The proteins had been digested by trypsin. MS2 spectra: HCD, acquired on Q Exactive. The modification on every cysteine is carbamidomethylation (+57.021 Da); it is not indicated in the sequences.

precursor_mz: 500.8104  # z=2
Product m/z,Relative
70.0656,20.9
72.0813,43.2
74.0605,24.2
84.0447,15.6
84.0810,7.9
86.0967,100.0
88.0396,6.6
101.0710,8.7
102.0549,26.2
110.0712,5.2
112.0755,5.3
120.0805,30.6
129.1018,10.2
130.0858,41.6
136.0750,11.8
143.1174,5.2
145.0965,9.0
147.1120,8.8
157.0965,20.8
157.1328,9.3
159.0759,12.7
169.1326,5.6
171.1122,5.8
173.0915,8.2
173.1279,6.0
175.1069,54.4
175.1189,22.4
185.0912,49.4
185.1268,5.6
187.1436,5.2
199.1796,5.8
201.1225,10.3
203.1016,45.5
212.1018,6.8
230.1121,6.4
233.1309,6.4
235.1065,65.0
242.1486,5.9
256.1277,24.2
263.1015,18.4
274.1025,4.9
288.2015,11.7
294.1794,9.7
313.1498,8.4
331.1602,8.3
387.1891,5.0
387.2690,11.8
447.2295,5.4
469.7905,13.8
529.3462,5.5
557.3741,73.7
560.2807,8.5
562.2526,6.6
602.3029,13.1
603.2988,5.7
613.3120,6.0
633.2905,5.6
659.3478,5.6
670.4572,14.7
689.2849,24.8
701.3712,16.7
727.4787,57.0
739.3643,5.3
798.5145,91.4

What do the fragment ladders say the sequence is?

Charge 2+ and m/z 500.8104 put the neutral mass of the precursor at 999.606 Da.

We read the y series from the C-terminus, starting from water plus a proton (19.018):
y1 175.1189: +156.1011 = R
y2 288.2015: +113.0826 = L/I
y3 387.2690: +99.0675 = V
y5 557.3741: +170.1051 = a gap that could be A + V, or G + L/I
y6 670.4572: +113.0831 = L/I
y7 727.4787: +57.0215 = G
y8 798.5145: +71.0358 = A
Subtracting the last y ion from MH+: 202.10 = a mass that would fit T + T

For the b series, read from the N-terminus and start from a proton (1.007):
b2 203.1016: +202.0943 = a gap that could be A + M, or T + T
b ion 331.1602: +128.0586 = a gap that could be Q, or A + G

Sequence with mass gaps: [202.0943 Da]AGL[170.1051 Da]VLR. L = Leu or Ile.

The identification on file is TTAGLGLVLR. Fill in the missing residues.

202.0943: TT, 202.095 by calculation
170.1051: GL, 170.106 by calculation
The peptide's calculated mass is 999.608 Da.

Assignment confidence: 99%
Labelled peaks: 175.1189 = y1; 288.2015 = y2; 387.2690 = y3; 557.3741 = y5; 670.4572 = y6; 727.4787 = y7; 798.5145 = y8; 203.1016 = b2; 331.1602 = b4; 185.0912 = b2-H2O; 256.1277 = b3-H2O; 313.1498 = b4-H2O; 74.0605 = a1; 175.1069 = a2; 143.1174 = internal-GL-CO; 145.0965 = internal-TA-CO; 171.1122 = internal-GL; 173.0915 = internal-TA; 212.1018 = internal-TAG-H2O; 230.1121 = internal-TAG; 242.1486 = internal-AGL; 72.0813 = imm V; 86.0967 = imm L/I